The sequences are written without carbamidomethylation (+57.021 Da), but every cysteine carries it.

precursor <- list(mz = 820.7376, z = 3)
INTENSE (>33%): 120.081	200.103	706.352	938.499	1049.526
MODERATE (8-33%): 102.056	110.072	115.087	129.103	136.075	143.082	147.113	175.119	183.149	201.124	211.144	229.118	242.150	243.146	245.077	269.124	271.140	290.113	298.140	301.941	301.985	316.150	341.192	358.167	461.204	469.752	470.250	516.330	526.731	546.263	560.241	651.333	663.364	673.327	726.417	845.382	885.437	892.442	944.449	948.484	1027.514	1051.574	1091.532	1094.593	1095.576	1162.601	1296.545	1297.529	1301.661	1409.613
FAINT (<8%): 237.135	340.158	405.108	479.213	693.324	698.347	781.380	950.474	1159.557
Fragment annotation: 147.113: y1 +K, 726.417: y6, 938.499: y8 +PD, 469.752: y8++, 1051.574: y9 +I, 516.330: b4, 663.364: b5 +M[+15.9949], 892.442: b7 +DN, 526.731: b8++ +C, 1296.545: b10 +ED, 1409.613: b11 +I, 129.103: y1-H2O, 120.081: b2-NH3++, 405.108: int CED, 693.324: int PDYLGF, 102.056: immonium E, 136.075: immonium Y
Best hit: RVFIM[+15.9949]DNCEDIIPDYLGFVK
Probability: 0.90
PTMs: oxidation on M5; Chemical formula: C111H170N26O33S2; Calculated mass: 2459.1865 Da; Precursor error: +1.8 ppm; Bond coverage: 9 of 19; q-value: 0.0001; Order taken from the database: R1-I4, D6-N7, E9-D10, P13-D14, Y15-V19

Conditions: Taxon: Arabidopsis thaliana. Experimental condition: strain: Columbia-0; genotype: wild type. Proteolysis was carried out with trypsin. Instrument: Q Exactive HF (fragmentation by HCD).